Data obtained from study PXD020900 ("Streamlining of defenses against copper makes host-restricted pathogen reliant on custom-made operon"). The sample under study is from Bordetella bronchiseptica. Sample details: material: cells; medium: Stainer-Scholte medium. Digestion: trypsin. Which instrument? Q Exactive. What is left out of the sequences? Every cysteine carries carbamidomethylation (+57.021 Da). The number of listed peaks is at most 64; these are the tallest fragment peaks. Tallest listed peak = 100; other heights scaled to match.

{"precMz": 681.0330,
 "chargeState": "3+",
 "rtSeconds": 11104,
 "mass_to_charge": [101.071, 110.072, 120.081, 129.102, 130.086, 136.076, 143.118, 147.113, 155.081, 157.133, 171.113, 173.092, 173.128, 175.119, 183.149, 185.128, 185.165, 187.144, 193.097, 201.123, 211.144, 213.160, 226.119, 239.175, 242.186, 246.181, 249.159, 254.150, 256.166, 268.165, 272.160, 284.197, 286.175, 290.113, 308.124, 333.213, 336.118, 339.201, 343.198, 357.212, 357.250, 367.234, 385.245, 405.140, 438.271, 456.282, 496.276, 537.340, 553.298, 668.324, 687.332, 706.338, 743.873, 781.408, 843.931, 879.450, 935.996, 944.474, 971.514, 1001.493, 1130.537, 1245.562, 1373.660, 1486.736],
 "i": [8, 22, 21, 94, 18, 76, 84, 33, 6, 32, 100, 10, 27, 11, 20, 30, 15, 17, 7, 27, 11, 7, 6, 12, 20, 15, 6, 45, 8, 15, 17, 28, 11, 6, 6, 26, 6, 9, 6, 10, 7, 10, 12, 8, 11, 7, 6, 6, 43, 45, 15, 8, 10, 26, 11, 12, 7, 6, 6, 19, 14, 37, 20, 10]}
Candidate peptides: {"VAIATVLKDEGYIDGYSVK": "near certain, 99%"}
Calculated monoisotopic mass: 2040.0779 Da | Matched intensity: 85% | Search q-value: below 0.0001 | Protein match: Small ribosomal subunit protein uS8 (rpsH, Q7WRA9) | Location: 34-52 | Taxon: Bordetella bronchiseptica | Neutral mass: 2040.077 Da
Annotated peaks: 129.102 y1-H2O, 130.086 y1-NH3, 136.076 imm(Y), 143.118 a2, 147.113 y1, 155.081 AT-H2O internal, 157.133 AI-CO internal, 171.113 b2, 173.092 AT internal, 173.128 TV-CO internal, 185.128 AI internal, 185.165 VL-CO internal, 201.123 TV internal, 213.160 VL internal, 242.186 LK internal, 246.181 y2, 254.150 ATV-H2O internal, 256.166 AIA internal, 268.165 IAT-H2O internal, 272.160 ATV internal, 284.197 b3, 286.175 IAT internal, 290.113 GYS-H2O internal, 308.124 GYS internal, 333.213 y3, 336.118 DGY internal, 357.212 LKD internal, 385.245 IATV internal, 438.271 b5-H2O, 456.282 b5, 496.276 y4, 537.340 b6-H2O, 553.298 y5, 668.324 y6, 687.332 y12(2+), 743.873 y13(2+), 781.408 y7, 843.931 y15(2+), 879.450 y16(2+), 935.996 y17(2+), 944.474 y8, 971.514 y18(2+), 1001.493 y9, 1130.537 y10, 1245.562 y11, 1373.660 y12, 1486.736 y13